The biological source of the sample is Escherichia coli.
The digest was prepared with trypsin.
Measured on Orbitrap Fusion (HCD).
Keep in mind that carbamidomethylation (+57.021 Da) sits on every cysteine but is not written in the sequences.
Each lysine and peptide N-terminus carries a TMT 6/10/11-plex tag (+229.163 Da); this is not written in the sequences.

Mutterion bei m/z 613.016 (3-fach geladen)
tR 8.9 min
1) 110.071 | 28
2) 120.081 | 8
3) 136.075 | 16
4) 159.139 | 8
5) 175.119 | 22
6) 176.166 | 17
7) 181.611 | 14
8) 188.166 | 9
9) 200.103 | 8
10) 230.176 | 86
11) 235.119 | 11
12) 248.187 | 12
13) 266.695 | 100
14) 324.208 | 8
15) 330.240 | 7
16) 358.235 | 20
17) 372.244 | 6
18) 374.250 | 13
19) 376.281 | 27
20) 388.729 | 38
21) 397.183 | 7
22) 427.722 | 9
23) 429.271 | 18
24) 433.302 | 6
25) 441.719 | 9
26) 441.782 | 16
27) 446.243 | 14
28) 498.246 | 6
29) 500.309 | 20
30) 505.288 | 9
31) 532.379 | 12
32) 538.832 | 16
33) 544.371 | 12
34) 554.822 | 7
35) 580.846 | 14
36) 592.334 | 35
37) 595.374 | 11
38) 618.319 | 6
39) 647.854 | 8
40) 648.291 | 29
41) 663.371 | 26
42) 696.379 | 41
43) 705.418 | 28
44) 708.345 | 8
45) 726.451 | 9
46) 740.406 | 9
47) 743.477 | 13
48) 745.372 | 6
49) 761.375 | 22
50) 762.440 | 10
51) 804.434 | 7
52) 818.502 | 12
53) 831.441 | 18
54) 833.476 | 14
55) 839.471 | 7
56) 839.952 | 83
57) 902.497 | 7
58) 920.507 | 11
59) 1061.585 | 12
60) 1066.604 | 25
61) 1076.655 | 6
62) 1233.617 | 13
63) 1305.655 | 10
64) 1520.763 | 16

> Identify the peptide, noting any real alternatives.
QAYILQN[Deamidated]EDKR
Reliability: highly likely

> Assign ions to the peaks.
- 136.075: imm Y
- 175.119: y(1)
- 266.695: y(2)++
- 324.208: y(3)++
- 330.240: a(1)
- 358.235: b(1)
- 388.729: y(4)++
- 429.271: b(2)
- 446.243: y(5)++
- 532.379: y(2)
- 592.334: b(3)
- 696.379: y(9)-NH3++
- 705.418: b(4)
- 740.406: y(10)++
- 818.502: b(5)
- 1061.585: b(7)
- 1305.655: b(9)

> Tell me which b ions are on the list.
b1, b2, b3, b4, b5, b7 and b9.